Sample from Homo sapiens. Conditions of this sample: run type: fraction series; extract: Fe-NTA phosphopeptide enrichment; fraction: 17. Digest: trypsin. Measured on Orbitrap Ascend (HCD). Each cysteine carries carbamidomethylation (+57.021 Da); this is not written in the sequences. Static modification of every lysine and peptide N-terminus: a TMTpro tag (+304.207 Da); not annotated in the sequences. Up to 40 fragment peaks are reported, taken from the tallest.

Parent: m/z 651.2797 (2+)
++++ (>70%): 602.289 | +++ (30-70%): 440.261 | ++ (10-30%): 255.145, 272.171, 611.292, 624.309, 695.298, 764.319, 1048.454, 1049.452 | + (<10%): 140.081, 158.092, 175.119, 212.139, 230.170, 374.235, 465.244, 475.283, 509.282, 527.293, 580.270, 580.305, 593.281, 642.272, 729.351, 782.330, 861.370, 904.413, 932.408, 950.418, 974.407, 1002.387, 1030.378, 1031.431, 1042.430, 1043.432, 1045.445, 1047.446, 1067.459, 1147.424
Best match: CDDS(+79.97)PAPR
Conf.: secure
Elemental formula: C43[13C]7H82N13[15N]2O21PS
Monoisotopic mass: 1300.5444 Da
Precursor mass error: +0.4 ppm
Explained intensity: 71%
Bonds covered: 6 of 7
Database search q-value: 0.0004
Source protein: Regulator of nonsense transcripts 3A (UPF3A, Q9H1J1)
Position in protein: 420-427
Taxon: Homo sapiens
Measured neutral mass: 1300.545 Da
Order not shown by the fragments: P5-A6
Ion assignments: 602.289 prec-98^2, 440.261 y4, 764.319 b4-98, 272.171 y2, 695.298 b3, 624.309 y6-98, 255.145 y2-17, 932.408 b6-98, 580.270 b2, 509.282 y5-98, 175.119 y1, 1030.378 b6, 642.272 prec-18^2, 1002.387 a6, 861.370 b5-98, 158.092 y1-17, 465.244 b1